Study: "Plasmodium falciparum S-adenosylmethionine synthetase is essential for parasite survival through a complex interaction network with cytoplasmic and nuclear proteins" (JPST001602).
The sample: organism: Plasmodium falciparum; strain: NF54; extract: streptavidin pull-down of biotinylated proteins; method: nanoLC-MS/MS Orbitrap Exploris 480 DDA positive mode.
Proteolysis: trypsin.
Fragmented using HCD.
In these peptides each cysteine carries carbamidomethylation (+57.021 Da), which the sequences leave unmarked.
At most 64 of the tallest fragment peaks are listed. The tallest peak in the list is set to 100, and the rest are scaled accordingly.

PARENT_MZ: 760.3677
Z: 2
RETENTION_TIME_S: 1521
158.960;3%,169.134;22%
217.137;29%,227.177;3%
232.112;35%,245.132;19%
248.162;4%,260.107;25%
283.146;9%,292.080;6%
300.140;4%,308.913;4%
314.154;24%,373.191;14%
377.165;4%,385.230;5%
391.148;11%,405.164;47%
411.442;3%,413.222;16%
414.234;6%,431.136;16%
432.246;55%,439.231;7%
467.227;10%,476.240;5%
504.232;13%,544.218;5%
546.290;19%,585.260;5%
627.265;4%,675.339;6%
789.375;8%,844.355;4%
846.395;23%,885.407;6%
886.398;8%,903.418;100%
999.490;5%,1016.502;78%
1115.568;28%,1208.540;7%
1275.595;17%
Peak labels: 217.137 = a2+, 232.112 = internal CV-CO, 245.132 = b2+, 248.162 = y2+, 260.107 = internal CV, 292.080 = internal MC, 373.191 = internal CVL, 377.165 = a3+, 391.148 = internal MCV, 405.164 = b3+, 414.234 = y4-H2O+, 432.246 = y4+, 476.240 = a4+, 504.232 = b4+, 546.290 = y5+, 675.339 = y6+, 789.375 = y7+, 846.395 = y8+, 885.407 = y9-H2O+, 886.398 = y9-NH3+, 903.418 = y9+, 1016.502 = y10+, 1115.568 = y11+, 1275.595 = y12+
Shortlist:
  LMCVLGGNENPSTK [0.99]
Modified residues: only the fixed ones
Molecular formula: C62H106N18O22S2
Monoisotopic mass: 1518.7170 Da
Error: +2.5 ppm
Backbone bonds with an ion: 10 of 13
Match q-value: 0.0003
Measured neutral mass: 1518.721 Da
Order not fixed by the main ion series: L1-M2, P11-S12, T13-K14